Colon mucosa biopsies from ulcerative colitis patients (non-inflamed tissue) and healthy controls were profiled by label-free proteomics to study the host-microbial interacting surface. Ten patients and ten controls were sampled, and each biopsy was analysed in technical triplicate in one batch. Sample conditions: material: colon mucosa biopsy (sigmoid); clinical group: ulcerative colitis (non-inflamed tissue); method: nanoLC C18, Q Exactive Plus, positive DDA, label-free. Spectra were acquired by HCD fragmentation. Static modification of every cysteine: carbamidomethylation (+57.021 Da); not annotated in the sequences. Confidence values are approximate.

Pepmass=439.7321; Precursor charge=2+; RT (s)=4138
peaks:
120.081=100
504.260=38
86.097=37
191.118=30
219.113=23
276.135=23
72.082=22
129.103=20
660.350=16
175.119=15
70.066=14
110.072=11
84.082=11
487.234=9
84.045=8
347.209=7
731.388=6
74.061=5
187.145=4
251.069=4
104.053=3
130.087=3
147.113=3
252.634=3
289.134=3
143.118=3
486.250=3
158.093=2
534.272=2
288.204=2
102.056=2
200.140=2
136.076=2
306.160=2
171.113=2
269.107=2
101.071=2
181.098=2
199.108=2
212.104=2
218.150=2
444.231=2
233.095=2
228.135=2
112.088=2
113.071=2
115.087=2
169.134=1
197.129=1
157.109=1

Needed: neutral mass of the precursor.
877.450 Da. Working: subtract the proton mass 1.00728 from the m/z, then multiply by 2.

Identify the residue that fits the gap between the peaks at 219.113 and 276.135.
The difference is 57.022, which corresponds to glycine (G), residue mass 57.021.

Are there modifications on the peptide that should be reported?
Nope.

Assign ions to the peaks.
m/z 120.081: Imm-F
m/z 504.260: y4
m/z 191.118: a2
m/z 219.113: b2
m/z 276.135: b3
m/z 72.082: Imm-V
m/z 660.350: y6
m/z 175.119: y1
m/z 70.066: Imm-P
m/z 487.234: y4-NH3
m/z 731.388: y7
m/z 74.061: Imm-T
m/z 104.053: Imm-M
m/z 252.634: y4²⁺
m/z 289.134: y2-NH3
m/z 486.250: y4-H2O
m/z 158.093: y1-NH3
m/z 306.160: y2
m/z 171.113: int. PT-CO
m/z 181.098: int. PT-H2O
m/z 199.108: int. PT
m/z 233.095: int. TM
m/z 228.135: int. AGV
m/z 112.088: Imm-R-NH3
m/z 169.134: int. VP-CO
m/z 197.129: int. VP
m/z 157.109: y1-H2O

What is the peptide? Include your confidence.
FAGVPTMR (firm, 99%)

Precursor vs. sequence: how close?
Theoretical m/z = 439.7313, thus error = +1.9 ppm.

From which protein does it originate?
Surfeit locus protein 4 (SURF4, O15260), residues 142 to 149.